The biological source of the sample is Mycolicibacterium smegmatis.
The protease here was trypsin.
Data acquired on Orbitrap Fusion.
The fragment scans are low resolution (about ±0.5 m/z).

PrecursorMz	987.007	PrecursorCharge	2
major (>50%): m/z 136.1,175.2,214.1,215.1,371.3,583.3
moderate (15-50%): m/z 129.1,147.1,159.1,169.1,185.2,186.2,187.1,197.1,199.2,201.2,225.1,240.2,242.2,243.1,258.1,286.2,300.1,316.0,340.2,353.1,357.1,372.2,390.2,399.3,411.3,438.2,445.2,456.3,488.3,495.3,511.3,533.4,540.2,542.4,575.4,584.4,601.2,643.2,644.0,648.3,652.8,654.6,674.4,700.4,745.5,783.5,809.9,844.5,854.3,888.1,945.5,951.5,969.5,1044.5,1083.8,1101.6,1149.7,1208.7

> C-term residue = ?
Lysine, symbol K.

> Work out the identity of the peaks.
y1 +K 147.1
y5 575.4
y6 +V 674.4
y8 +AV 844.5
y9 +T 945.5
y10 +V 1044.5
b2 +QL 242.2
b3 +D 357.1
b4 +V 456.3
y1-H2O 129.1
b3-NH3 340.2
b4-H2O 438.2
a2 214.1

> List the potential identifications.
- QLDVTDDAAVTAVVAEVEK [99%]

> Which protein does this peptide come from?
Short chain dehydrogenase (MSMEG_3426, A0QXU2), residues 53 to 71.